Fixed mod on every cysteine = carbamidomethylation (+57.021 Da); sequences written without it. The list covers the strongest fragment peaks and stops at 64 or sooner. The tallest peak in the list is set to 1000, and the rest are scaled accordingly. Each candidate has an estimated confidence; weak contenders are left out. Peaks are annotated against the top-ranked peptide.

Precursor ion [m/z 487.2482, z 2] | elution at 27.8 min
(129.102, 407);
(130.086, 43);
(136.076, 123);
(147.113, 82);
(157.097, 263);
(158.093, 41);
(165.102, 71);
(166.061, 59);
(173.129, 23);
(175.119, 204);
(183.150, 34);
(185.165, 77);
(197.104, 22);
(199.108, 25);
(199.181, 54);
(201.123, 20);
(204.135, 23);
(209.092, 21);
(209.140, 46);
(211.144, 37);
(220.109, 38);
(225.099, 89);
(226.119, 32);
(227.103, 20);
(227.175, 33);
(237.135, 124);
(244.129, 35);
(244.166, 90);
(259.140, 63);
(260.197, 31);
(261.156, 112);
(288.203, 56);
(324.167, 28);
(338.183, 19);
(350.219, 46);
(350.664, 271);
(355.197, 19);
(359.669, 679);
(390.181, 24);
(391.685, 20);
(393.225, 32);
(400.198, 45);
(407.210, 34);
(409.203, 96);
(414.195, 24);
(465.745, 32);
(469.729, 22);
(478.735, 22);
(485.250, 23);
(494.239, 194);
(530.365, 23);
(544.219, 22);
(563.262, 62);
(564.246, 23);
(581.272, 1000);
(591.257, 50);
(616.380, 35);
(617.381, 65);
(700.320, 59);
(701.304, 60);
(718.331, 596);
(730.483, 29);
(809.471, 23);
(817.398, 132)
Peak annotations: 129.102 (a1), 157.097 (b1), 158.093 (y1-NH3), 175.119 (y1), 197.104 (int. HS-CO), 209.140 (int. VH-CO), 225.099 (int. HS), 237.135 (int. VH), 259.140 (y2-NH3), 324.167 (int. VHS), 350.664 (y6-H2O++), 359.669 (y6++), 390.181 (y3-NH3), 393.225 (b3), 407.210 (y3), 409.203 (y7++), 478.735 (parent-NH3++), 494.239 (y4), 563.262 (y5-H2O), 564.246 (y5-NH3), 581.272 (y5), 700.320 (y6-H2O), 701.304 (y6-NH3), 718.331 (y6), 817.398 (y7)
Match: [Carbamyl]-IVHSSMTR 99%
Formula: C39H68N14O13S
Monoisotopic mass: 972.4811 Da
Precursor error: +0.8 ppm
Matched intensity: 74%
Measured neutral mass: 972.482 Da

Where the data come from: Sample organism: Homo sapiens. Digested with trypsin. The method of fragmentation was HCD.